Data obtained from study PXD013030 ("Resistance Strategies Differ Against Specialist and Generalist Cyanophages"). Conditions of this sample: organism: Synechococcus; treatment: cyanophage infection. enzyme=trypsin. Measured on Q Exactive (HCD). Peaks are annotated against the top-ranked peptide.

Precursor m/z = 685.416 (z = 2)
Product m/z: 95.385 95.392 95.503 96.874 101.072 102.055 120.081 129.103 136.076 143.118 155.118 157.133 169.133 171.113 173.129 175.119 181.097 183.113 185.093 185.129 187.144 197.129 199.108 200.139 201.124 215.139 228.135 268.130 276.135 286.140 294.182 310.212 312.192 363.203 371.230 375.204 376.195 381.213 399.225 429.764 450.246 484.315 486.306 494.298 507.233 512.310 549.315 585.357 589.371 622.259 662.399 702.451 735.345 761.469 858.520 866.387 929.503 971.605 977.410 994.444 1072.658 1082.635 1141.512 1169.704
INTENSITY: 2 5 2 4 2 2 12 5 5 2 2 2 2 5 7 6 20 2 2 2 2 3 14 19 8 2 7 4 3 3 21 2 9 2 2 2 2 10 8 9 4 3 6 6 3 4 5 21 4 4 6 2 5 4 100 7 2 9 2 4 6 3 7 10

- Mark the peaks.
  y1 +R 175.119 | y4 +AFG 450.246 | y5 +V 549.315 | y6 +I 662.399 | y7 +V 761.469 | y8 +P 858.520 | y8++ 429.764 | y9 +L 971.605 | y9++ 486.306 | y10 +T 1072.658 | y11 +P 1169.704 | y11++ 585.357 | b2 +IS 201.124 | b4 +PT 399.225 | b5 +L 512.310 | b2-H2O 183.113 | b4-H2O 381.213 | b5-H2O 494.298 | a2 173.129 | a4 371.230 | a5 484.315 | int VA-CO 143.118 | int PV-CO 169.133 | int VA 171.113 | int PT-H2O 181.097 | int SP 185.093 | int TL-CO 187.144 | int PV 197.129 | int PT 199.108 | int TL 215.139 | int SPT-H2O 268.130 | int AFG 276.135 | int SPT 286.140 | int PTL-H2O 294.182 | int LPV 310.212 | int PTL 312.192 | int VAFG 375.204 | F immonium 120.081

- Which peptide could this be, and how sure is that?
  1. ISPTLPVIVAFGR, probability 0.99

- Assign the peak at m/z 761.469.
  The peak at m/z 761.469 comes from y7, that is, the last 7 residues (VIVAFGR), charge 1+.

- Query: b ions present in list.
  b2, b4 and b5.